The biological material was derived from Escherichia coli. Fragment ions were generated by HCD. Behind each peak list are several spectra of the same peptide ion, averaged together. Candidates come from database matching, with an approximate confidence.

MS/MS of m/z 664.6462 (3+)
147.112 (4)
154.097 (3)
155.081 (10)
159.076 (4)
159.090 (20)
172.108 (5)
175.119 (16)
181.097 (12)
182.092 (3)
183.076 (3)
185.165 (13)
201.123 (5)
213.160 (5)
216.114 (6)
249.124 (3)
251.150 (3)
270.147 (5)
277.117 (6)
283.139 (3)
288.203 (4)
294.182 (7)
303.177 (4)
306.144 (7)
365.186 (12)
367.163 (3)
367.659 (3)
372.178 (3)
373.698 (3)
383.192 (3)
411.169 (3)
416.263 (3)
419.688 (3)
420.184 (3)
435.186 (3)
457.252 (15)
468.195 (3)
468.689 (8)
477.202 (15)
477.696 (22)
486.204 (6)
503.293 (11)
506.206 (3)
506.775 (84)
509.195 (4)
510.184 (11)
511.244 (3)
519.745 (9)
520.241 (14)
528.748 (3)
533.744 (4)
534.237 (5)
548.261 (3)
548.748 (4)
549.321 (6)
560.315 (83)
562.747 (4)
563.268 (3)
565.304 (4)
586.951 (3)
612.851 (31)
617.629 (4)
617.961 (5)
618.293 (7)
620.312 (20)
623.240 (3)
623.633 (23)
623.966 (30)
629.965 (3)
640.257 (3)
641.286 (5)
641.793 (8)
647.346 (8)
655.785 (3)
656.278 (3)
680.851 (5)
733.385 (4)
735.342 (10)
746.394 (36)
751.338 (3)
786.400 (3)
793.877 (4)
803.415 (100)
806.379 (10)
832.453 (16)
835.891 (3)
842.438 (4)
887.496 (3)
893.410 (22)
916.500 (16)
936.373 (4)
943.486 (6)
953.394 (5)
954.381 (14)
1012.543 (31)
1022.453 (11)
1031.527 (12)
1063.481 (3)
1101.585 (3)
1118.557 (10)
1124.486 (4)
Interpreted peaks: 159.090: immonium W | 172.108: a2 | 175.119: y1 | 182.092: b2-H2O | 183.076: b2-NH3 | 288.203: y2 | 365.186: y6-NH3 2+ | 373.698: y6 2+ | 416.263: y3 | 503.293: y4 | 560.315: y5 | 680.851: y12 2+ | 746.394: y6 | 793.877: y14-H2O 2+ | 803.415: y7 | 916.500: y8 | 1031.527: y9 | 1118.557: y10
Possible identities:
* QAM(cam)EDNKSDIGWGSQIR (prob. 70%)
* QAME(cam)DNKSDIGWGSQIR (prob. 10%)
* QAMED(cam)NKSDIGWGSQIR (prob. 10%)
The peaks do not settle the modification site.
From protein: Peptide chain release factor RF2 (prfB, P07012)